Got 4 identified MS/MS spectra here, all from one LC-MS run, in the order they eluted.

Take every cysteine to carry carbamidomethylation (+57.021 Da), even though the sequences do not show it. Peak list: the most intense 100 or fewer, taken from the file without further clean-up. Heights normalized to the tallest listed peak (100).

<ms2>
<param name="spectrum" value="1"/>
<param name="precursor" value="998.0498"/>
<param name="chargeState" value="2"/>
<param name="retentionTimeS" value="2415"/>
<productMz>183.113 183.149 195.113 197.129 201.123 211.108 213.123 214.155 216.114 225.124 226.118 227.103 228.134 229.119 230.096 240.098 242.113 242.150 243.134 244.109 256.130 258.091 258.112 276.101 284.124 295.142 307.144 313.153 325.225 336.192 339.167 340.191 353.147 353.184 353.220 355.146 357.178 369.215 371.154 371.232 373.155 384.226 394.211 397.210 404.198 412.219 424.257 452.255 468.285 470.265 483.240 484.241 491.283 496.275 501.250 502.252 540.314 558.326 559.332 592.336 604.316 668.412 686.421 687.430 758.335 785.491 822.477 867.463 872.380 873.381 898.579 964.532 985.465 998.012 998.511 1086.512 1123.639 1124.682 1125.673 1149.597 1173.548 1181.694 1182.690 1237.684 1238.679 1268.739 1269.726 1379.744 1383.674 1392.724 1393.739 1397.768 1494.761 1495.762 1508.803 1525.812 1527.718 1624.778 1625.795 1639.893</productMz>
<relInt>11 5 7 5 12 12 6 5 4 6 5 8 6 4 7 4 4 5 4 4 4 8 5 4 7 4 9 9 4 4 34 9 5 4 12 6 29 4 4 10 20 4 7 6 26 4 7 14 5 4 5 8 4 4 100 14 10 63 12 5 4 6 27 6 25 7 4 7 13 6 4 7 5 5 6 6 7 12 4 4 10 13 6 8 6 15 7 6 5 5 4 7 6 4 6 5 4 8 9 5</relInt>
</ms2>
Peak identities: 558.326 = y6, 686.421 = y7, 785.491 = y8, 898.579 = y9, 1124.682 = y11, 1181.694 = y12, 1397.768 = y14, 229.119 = b2, 357.178 = b3, 470.265 = b4, 540.314 = y6-H2O, 668.412 = y7-H2O, 1508.803 = y15-NH3, 211.108 = b2-H2O, 339.167 = b3-H2O, 452.255 = b4-H2O, 201.123 = a2, 226.118 = internal PGA, 242.113 = internal SGP, 284.124 = internal GPE, 313.153 = internal PGAS, 325.225 = internal VKP, 340.191 = internal PEL, 371.154 = internal ESGP, 397.210 = internal GPEL, 412.219 = internal PGASV, 559.332 = y6 isotope, 687.430 = y7 isotope, 1182.690 = y12 isotope
Best hit: EVQLQESGPELVKPGASVK [0.90]
Formula: C87H147N23O30
Error: +8.3 ppm
Backbone bonds with an ion: 10 of 18
Residues whose order the peaks leave open: E1-V2, E6-S7, P9-E10, P14-K19
Probable co-eluting peptide: KLEPSGPISTINPCPPCK (2+, m/z 998.01): 307.144 = y2, 371.232 = b3, 404.198 = y3, 468.285 = b4, 501.250 = y4, 758.335 = y6, 822.477 = b8, 872.380 = y7, 985.465 = y8, 1086.512 = y9, 1123.639 = b11, 1173.548 = y10, 1237.684 = b12, 1383.674 = y12, 1494.761 = b14, 1624.778 = y15

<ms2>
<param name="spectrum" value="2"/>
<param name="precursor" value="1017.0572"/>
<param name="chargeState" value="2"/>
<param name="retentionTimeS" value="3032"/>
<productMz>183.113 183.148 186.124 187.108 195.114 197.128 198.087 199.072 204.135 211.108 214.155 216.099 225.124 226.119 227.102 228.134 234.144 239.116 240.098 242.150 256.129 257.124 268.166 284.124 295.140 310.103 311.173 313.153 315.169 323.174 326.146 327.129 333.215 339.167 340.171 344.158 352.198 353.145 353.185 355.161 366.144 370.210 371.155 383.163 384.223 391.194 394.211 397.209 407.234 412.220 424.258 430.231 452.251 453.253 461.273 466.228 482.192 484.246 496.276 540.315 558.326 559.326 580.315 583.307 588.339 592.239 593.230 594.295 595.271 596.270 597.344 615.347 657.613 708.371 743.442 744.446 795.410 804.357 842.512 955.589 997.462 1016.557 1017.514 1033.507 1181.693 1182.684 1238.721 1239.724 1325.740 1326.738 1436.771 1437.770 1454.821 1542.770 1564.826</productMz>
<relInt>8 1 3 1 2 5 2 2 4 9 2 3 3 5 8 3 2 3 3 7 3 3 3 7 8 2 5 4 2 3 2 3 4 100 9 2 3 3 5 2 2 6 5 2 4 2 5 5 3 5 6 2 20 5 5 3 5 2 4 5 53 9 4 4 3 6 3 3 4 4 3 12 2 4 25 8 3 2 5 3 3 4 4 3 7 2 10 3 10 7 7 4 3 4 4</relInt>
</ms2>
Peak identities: 333.215 = y3, 588.339 = y6, 1181.693 = y11, 1238.721 = y12, 1325.740 = y13, 211.108 = b2, 339.167 = b3, 452.251 = b4, 580.315 = b5, 708.371 = b6, 795.410 = b7, 1436.771 = y14-NH3, 1564.826 = y15-NH3, 183.113 = a2, 311.173 = a3, 424.258 = a4, 256.129 = internal PGT, 326.146 = internal QQS-H2O, 344.158 = internal QQS, 370.210 = internal QLQ, 340.171 = b3 isotope, 453.253 = b4 isotope, 1239.724 = y12 isotope, 1326.738 = y13 isotope, 1437.770 = y14-NH3 isotope
Best hit: (pyro)-QVQLQQSGPQLVRPGTSVK [0.90]
Formula: C88H149N27O28
Error: -3.3 ppm
Backbone bonds with an ion: 9 of 18
Residues whose order the peaks leave open: Q1-V2, P9-R13, P14-T16, S17-K19

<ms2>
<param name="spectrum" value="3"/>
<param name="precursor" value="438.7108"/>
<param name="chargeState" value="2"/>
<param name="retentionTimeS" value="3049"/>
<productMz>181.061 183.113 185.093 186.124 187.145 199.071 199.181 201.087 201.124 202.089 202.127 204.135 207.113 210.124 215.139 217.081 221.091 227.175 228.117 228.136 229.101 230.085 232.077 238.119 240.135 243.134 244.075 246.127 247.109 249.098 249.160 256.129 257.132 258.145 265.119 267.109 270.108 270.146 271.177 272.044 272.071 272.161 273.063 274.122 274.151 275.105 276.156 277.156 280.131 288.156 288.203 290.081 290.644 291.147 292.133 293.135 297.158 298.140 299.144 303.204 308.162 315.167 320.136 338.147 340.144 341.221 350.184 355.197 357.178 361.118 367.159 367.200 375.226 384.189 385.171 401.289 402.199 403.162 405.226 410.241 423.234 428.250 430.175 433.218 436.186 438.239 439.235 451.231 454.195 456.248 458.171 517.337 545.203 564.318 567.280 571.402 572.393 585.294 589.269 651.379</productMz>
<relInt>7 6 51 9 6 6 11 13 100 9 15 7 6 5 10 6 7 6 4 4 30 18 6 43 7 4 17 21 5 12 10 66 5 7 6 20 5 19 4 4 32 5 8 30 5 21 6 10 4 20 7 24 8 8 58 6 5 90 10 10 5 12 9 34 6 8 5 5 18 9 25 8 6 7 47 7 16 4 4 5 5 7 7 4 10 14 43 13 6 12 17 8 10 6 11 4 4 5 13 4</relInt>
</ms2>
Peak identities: 292.133 = y2, 589.269 = y5, 201.124 = b2, 288.156 = b3, 456.248 = b5, 585.294 = b6, 274.122 = y2-H2O, 403.162 = y3-H2O, 183.113 = b2-H2O, 270.146 = b3-H2O, 367.200 = b4-H2O, 567.280 = b6-H2O, 428.250 = a5, 202.127 = b2 isotope, 293.135 = y2 isotope
Best hit: SLSPAECL [0.95]
Formula: C36H61N9O14S
Error: +1.3 ppm
Backbone bonds with an ion: 4 of 7
Residues whose order the peaks leave open: S1-L2, P4-A5, C7-L8
Probable co-eluting peptide: EHALLAYTLGVK (3+, m/z 438.92): 267.109 = b2, 303.204 = y3, 338.147 = b3, 451.231 = b4, 517.337 = y5, 564.318 = b5

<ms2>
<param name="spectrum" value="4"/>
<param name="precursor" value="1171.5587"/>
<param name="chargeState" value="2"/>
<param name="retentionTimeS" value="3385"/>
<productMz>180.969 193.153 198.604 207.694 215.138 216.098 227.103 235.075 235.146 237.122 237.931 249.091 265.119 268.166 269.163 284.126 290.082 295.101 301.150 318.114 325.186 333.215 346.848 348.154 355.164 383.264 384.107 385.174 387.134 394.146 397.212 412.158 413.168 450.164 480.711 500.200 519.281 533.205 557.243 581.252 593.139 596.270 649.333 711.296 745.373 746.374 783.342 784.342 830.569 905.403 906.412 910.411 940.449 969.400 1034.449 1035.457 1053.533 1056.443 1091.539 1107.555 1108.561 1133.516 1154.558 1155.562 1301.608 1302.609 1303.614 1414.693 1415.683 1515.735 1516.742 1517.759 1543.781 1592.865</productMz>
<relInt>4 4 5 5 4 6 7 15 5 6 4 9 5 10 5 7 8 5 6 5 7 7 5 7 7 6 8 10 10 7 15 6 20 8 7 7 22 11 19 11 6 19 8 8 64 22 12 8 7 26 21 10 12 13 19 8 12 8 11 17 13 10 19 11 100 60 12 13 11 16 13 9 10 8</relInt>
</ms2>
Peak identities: 333.215 = y3, 519.281 = y5, 745.373 = y7, 905.403 = y8, 1034.449 = y9, 1133.516 = y10, 1301.608 = y12, 1414.693 = y13, 1515.735 = y14, 265.119 = b2, 412.158 = b3, 348.154 = b3-CH4SO, 394.146 = b3-H2O, 910.411 = b8-H2O, 237.122 = a2, 215.138 = internal LT, 216.098 = internal SQ, 227.103 = internal PE, 235.075 = internal M(ox)S, 249.091 = internal TM(ox), 268.166 = internal PAV, 284.126 = internal PEG, 290.082 = internal EC, 387.134 = internal ECP, 397.212 = internal PAVE, 413.168 = internal PEGE, 450.164 = internal M(ox)SSQ, 500.200 = internal PEGES, 557.243 = internal PAVEC, 746.374 = y7 isotope, 906.412 = y8 isotope, 1035.457 = y9 isotope, 1302.609 = y12 isotope, 1303.614 = y12 2nd isotope, 1516.742 = y14 isotope
Best hit: YTM(ox)SSQLTLPAVECPEGESVK [0.90]
Formula: C99H160N24O37S2
Error: +9.0 ppm
Backbone bonds with an ion: 11 of 20
Residues whose order the peaks leave open: Y1-T2, S4-L7, P10-A11, P15-E16, G17-E18, S19-K21

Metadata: Protein digestion was performed with trypsin. Instrument: Q Exactive; fragmentation: HCD.